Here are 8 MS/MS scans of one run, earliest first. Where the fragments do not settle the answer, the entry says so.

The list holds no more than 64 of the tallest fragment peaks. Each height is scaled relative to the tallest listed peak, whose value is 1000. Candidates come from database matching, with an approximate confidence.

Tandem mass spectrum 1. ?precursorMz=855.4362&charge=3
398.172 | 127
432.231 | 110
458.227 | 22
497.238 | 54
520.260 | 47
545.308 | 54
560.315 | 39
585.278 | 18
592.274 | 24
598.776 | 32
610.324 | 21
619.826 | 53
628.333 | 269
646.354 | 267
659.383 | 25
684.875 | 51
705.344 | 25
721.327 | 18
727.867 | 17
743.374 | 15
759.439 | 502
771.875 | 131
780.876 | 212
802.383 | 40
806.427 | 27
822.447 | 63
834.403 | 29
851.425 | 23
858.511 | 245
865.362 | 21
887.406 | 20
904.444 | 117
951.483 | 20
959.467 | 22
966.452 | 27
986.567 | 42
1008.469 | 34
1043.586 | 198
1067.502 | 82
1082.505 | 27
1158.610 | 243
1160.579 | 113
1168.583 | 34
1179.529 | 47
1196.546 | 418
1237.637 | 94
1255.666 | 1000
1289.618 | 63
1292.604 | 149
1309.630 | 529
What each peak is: 545.308 [y(5)+], 646.354 [y(6)+ +T], 759.439 [y(7)+ +I], 858.511 [y(8)+ +V], 986.567 [y(9)+ +Q], 1043.586 [y(10)+ +G], 1158.610 [y(11)+ +D], 1255.666 [y(12)+ +P], 628.333 [y(12)++], 684.875 [y(13)++ +L], 904.444 [b(8)+], 1067.502 [b(9)+ +Y], 1196.546 [b(10)+ +E], 598.776 [b(10)++], 1309.630 [b(11)+ +L], 619.826 [y(12)-NH3++], 458.227 [b(5)-H2O+], 887.406 [b(8)-NH3+], 1179.529 [b(10)-NH3+], 1292.604 [b(11)-NH3+], 497.238 [PDGQV internal], 592.274 [EK[+57.0215]NY internal], 610.324 [PDGQVI internal]
Peptide call: TSSSIEK[+57.0215]NYELPDGQVITIGAER
Est. probability: 0.50
Also possible: TSSSIE[+57.0215]KNYELPDGQVITIGAER [0.20]
Same sequence; the site is what is uncertain.

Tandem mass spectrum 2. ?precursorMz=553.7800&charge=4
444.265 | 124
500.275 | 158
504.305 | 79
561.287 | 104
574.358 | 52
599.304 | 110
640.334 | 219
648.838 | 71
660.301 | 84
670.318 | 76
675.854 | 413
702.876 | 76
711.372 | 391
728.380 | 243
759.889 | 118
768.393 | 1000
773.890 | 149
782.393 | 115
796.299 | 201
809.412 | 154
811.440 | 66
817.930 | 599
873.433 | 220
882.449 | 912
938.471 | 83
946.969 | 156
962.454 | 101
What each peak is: 574.358 [y(4)+], 640.334 [y(10)++], 675.854 [y(11)++ +A], 711.372 [y(12)++ +A], 768.393 [y(13)++ +N], 817.930 [y(14)++ +V], 882.449 [y(15)++ +E], 946.969 [y(16)++ +E], 809.412 [y(14)-NH3++]
Peptide call: TFAEEVNAAFRDSAEK[+57.0215]ELK
Est. probability: 0.25
Also possible: TFAEEVNAAFRDSAEKE[+57.0215]LK [0.10]
Same sequence; the site is what is uncertain.

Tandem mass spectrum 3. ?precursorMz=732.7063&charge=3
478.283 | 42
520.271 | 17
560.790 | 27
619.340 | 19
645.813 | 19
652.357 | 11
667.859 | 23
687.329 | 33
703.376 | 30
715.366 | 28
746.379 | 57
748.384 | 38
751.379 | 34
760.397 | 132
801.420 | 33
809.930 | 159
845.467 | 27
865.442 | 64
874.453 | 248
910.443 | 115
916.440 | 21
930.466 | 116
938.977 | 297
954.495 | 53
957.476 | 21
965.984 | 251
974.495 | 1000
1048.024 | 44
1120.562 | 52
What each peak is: 845.467 [y(7)+], 667.859 [y(11)++], 703.376 [y(12)++ +A], 760.397 [y(13)++ +N], 809.930 [y(14)++ +V], 874.453 [y(15)++ +E], 938.977 [y(16)++ +E], 974.495 [y(17)++ +A], 1048.024 [y(18)++ +F], 801.420 [y(14)-NH3++], 865.442 [y(15)-H2O++], 930.466 [y(16)-NH3++], 965.984 [y(17)-NH3++]
Peptide call: TFAEEVNAAFRDAAEK[+57.0215]ELK
Est. probability: 0.40
Also possible: TFAEEVNAAFRDAAE[+57.0215]KELK [0.15]; TFAEEVNAAFRDAAEKE[+57.0215]LK [0.15]
Same sequence; the site is what is uncertain.

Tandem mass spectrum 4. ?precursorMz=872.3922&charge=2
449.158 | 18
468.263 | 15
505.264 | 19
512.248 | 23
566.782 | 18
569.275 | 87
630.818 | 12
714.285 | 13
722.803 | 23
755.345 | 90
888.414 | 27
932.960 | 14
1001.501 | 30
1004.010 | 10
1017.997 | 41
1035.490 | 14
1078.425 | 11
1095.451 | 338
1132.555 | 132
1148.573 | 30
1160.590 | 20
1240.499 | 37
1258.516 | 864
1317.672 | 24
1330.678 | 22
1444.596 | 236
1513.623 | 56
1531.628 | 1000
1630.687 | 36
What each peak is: 512.248 [y(4)+], 569.275 [y(5)+ +G], 755.345 [y(6)+ +W], 1095.451 [y(9)+ +D[-18.0106]NE], 1258.516 [y(10)+ +Y], 1444.596 [y(11)+ +W], 722.803 [y(11)++], 1531.628 [y(12)+ +S], 1630.687 [y(13)+ +V], 1078.425 [y(9)-NH3+], 1240.499 [y(10)-H2O+], 714.285 [y(11)-NH3++], 1513.623 [y(12)-H2O+], 468.263 [b(4)-H2O+]
Peptide call: LVSWYD[-18.0106]NEWGYSSR
Est. probability: 0.60
Also possible: LVSWYDNE[-18.0106]WGYSSR [0.25]
Same sequence; the site is what is uncertain.

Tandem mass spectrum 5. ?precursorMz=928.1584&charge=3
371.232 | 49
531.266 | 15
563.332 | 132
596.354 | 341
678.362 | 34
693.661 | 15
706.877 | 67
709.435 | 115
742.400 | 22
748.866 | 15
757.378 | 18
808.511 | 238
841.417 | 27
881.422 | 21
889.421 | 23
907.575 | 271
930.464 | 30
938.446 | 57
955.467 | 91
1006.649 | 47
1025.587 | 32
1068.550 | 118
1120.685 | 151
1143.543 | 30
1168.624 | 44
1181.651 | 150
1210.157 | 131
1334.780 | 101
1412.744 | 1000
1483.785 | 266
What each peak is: 596.354 [y(6)+], 709.435 [y(7)+ +I], 808.511 [y(8)+ +V], 907.575 [y(9)+ +V], 1006.649 [y(10)+ +V], 1120.685 [y(11)+ +N], 1334.780 [y(13)+ +DV], 1181.651 [y(22)++], 1210.157 [y(23)++ +G], 938.446 [b(17)++]
Peptide call: DFTGPSE[+14.0157]LADC[+57.0215]LKDVNVVVIPAGVPR
Est. probability: 0.15
Also possible: DFTGPSELADC[+57.0215]LK[+14.0157]DVNVVVIPAGVPR [0.15]; DFTGPSELAD[+14.0157]C[+57.0215]LKDVNVVVIPAGVPR [0.10]
Same sequence; the site is what is uncertain.

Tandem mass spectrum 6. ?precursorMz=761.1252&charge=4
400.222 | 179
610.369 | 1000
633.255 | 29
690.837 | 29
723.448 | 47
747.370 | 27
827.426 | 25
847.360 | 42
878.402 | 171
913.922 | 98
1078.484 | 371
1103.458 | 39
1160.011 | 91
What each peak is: 610.369 [y(5)+], 723.448 [y(6)+ +I], 633.255 [b(5)+], 847.360 [b(7)+ +VD], 690.837 [b(11)++], 747.370 [b(12)++ +L], 878.402 [b(14)++ +M[+15.9949]D], 913.922 [b(15)++ +A], 1078.484 [b(18)++ +VDD], 1160.011 [b(19)++ +Y]
Peptide call: GDNKW[+31.9898]VDKIYELM[+15.9949]DAVDDYIPIPQR
Est. probability: 0.35

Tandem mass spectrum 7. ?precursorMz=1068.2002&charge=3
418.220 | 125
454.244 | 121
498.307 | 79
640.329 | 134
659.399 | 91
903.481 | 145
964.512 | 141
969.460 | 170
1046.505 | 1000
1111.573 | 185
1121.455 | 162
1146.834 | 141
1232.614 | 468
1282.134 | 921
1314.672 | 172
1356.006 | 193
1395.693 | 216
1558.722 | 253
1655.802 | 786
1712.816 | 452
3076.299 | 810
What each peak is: -
Peptide call: unidentified

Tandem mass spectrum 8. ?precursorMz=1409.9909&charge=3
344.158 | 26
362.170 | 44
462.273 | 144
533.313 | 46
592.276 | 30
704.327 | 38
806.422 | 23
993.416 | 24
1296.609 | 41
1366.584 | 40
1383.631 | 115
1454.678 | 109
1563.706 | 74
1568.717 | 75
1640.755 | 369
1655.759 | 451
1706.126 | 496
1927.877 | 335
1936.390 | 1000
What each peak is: 462.273 [y(4)+], 533.313 [y(5)+ +A], 806.422 [y(7)+ +C[+57.0215]L], 1296.609 [y(11)+], 1383.631 [y(12)+ +S], 1454.678 [y(13)+ +A], 1568.717 [y(14)+ +N], 1655.759 [y(15)+ +S], 1640.755 [y(30)++], 1936.390 [y(35)++], 1927.877 [y(35)-NH3++], 344.158 [PTY-H2O internal], 362.170 [PTY internal], 592.276 [PTYVM internal]
Peptide call: GADIPTYVMGVNEQDYGHDVANIISNASC[+71.0371]TTNC[+57.0215]LAPFAK
Est. probability: 0.35

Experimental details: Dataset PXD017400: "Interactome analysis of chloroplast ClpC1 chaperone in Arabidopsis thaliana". The sample was taken from Arabidopsis thaliana. Sample details: material: rosette leaf, StrepTactin affinity eluate. The digest was prepared with trypsin. The instrument used was Q Exactive.